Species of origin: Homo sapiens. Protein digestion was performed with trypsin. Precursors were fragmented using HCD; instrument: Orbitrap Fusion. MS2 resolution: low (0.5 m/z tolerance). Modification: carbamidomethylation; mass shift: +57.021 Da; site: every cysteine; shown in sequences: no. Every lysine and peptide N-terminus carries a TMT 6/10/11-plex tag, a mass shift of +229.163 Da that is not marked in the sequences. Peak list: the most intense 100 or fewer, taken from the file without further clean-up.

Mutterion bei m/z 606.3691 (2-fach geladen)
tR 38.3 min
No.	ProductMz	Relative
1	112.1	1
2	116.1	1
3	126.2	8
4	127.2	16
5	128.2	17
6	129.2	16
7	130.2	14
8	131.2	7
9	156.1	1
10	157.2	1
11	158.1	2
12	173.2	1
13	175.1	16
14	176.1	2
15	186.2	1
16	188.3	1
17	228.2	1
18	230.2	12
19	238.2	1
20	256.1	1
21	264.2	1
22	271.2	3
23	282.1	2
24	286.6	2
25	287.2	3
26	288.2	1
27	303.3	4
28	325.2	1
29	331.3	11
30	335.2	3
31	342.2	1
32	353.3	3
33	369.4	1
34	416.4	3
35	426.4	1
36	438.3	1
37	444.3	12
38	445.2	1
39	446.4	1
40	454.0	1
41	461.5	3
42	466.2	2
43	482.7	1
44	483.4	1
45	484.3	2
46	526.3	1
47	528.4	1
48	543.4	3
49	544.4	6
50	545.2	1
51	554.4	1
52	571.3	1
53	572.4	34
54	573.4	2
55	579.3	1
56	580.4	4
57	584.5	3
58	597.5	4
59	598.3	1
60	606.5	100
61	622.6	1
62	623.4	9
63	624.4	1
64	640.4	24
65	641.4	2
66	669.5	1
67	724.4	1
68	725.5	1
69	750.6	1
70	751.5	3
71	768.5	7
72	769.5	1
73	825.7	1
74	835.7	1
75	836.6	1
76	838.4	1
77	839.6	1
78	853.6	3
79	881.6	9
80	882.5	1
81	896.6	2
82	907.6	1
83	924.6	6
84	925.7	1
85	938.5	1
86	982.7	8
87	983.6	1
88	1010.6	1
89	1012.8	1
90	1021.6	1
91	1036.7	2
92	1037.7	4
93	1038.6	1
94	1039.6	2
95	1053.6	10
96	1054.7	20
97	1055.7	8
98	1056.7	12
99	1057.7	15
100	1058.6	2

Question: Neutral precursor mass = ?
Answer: 1210.724 Da, calculated as (m/z − 1.00728) × 2.

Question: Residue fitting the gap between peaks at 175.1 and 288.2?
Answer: The match is leucine or isoleucine (L/I): gap 113.1, residue mass 113.1.

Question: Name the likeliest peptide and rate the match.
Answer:
* TLQPPSALR (confidence 0.99)

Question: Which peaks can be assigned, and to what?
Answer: b3 = 572.4; y6 = 640.4; y1 = 175.1; b2 = 444.3; b1 = 331.3; y6-NH3 = 623.4; y8 = 881.6; y7 = 768.5; a3 = 544.4; b7 = 924.6; p-H2O++ = 597.5; a1 = 303.3; b8 = 1037.7; a2 = 416.4; y7-NH3 = 751.5; y5 = 543.4; y2-NH3 = 271.2; b6 = 853.6; b3 13C = 573.4; a7 = 896.6; y1-H2O = 157.2; b8 13C = 1038.6; y5-NH3 = 526.3; b4 = 669.5; y2 = 288.2; b2 13C = 445.2; y8 13C = 882.5; b3-H2O = 554.4; y6-NH3 13C = 624.4; b7 13C = 925.7; b2-H2O = 426.4; b7-NH3 = 907.6; y7 13C = 769.5

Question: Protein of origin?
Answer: Neurosecretory protein VGF (VGF, O15240), residues 554 to 562.